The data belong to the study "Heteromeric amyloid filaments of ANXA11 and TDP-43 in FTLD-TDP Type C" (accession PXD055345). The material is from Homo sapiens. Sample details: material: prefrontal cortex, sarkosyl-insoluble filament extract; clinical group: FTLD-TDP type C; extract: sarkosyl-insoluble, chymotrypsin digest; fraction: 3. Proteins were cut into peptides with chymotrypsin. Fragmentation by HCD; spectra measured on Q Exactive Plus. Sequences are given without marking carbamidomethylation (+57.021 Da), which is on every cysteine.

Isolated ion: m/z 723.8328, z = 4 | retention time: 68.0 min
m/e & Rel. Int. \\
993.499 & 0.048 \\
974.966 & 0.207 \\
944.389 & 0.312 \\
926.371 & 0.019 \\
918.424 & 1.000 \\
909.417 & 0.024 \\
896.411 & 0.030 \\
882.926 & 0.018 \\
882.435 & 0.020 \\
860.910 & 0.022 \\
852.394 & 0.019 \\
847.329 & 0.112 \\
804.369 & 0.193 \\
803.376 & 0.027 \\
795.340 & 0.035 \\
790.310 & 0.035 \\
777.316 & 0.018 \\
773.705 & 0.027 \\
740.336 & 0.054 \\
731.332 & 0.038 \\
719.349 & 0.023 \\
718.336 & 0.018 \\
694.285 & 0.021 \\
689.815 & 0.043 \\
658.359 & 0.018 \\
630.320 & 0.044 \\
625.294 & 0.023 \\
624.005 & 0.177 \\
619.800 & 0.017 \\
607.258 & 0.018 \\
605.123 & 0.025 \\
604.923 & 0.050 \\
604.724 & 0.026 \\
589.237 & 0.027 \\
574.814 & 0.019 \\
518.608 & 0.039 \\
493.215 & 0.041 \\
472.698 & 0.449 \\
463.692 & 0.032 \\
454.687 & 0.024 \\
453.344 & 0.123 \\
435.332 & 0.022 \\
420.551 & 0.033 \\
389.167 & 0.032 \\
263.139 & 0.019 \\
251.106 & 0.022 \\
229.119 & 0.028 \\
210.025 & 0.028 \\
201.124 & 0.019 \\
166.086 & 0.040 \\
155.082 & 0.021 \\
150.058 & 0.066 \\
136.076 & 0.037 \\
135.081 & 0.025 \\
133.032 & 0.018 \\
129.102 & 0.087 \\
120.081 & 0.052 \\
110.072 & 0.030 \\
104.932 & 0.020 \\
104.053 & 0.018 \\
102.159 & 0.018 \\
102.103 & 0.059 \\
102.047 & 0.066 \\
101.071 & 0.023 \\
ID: TEEETRRAFEETQIDIPGGGSHGGSTM - 99%
Chemical formula: C118H186N36O47S
Theoretical neutral mass: 2891.2992 Da
Matched intensity: 68%
Bond coverage: 13 of 26
Taxon: Homo sapiens
Neutral mass: 2891.302 Da
Cleavage: one end was not made by the enzyme
Residues whose order the peaks leave open: T1-E10, G19-S21, H22-G24
Identified fragments: 101.071 = imm. Q; 104.053 = imm. M; 110.072 = imm. H; 120.081 = imm. F; 150.058 = y1; 155.082 = internal PG; 201.124 = internal ID-CO; 229.119 = internal ID; 251.106 = y2; 463.692 = y11-H2O^2+; 472.698 = y11^2+; 493.215 = internal PGGGSH; 589.237 = y6; 625.294 = b10^2+; 689.815 = b11^2+; 731.332 = b12-H2O^2+; 740.336 = b12^2+; 790.310 = y9; 804.369 = b13^2+; 847.329 = y10; 852.394 = b24^3+; 860.910 = b14^2+; 909.417 = b15-H2O^2+; 918.424 = b15^2+; 926.371 = y11-H2O; 944.389 = y11; 974.966 = b16^2+